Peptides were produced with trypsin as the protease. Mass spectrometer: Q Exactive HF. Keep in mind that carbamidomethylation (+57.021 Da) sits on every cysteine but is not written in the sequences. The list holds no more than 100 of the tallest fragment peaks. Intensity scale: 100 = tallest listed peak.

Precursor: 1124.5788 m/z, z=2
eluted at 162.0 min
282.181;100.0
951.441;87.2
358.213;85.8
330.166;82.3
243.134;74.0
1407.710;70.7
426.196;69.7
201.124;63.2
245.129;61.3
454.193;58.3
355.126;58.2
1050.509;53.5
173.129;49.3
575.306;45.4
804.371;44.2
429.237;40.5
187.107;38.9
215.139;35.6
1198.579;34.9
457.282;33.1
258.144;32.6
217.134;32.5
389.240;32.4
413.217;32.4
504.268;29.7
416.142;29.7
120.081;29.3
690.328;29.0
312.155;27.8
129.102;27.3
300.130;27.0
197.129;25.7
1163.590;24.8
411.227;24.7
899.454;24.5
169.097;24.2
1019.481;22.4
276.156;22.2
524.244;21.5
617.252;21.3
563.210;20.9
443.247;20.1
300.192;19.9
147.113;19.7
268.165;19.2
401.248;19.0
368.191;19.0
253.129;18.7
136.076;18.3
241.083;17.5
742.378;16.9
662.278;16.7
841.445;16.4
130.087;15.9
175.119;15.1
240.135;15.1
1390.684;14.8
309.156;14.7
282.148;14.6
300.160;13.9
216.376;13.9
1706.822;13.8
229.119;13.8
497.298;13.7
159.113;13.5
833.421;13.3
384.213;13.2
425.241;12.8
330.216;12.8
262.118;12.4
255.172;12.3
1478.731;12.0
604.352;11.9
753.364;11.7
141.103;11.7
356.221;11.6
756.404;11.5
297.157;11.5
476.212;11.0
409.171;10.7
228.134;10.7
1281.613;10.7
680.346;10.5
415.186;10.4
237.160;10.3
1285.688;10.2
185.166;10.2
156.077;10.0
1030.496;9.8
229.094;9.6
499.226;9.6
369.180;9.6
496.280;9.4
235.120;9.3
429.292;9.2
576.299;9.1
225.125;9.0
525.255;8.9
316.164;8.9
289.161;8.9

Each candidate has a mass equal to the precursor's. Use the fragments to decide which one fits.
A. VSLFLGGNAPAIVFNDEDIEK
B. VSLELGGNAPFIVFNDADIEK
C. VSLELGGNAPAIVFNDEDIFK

B, sequence VSLELGGNAPFIVFNDADIEK. Matched b and y ions per candidate: 6 for A, 17 for B and 8 for C.

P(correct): 0.99
Labelled peaks: b3-H2O+ at 282.181, y8+ at 951.441, internal PFI at 358.213, internal SLE at 330.166, y12+ at 1407.710, y9+ at 1050.509, y5+ at 575.306, y7+ at 804.371, b4+ at 429.237, b2+ at 187.107, internal PFIV at 457.282, y2-H2O+ at 258.144, y3+ at 389.240, y4+ at 504.268, internal NDAD at 416.142, immonium F at 120.081, y6+ at 690.328, internal SLE-H2O at 312.155, y1-H2O+ at 129.102, internal GGNA at 300.130, y10+ at 1163.590, b4-H2O+ at 411.227, b2-H2O+ at 169.097, y2+ at 276.156, internal SLEL at 443.247, b3+ at 300.192, y1+ at 147.113, b9+ at 841.445, y1-NH3+ at 130.087, y12-NH3+ at 1390.684, y16+ at 1706.822, a2+ at 159.113, y13+ at 1478.731, internal PFIVF at 604.352, b8-NH3+ at 753.364, internal VFND at 476.212, internal LGG at 228.134, internal GGN at 229.094, internal APF at 316.164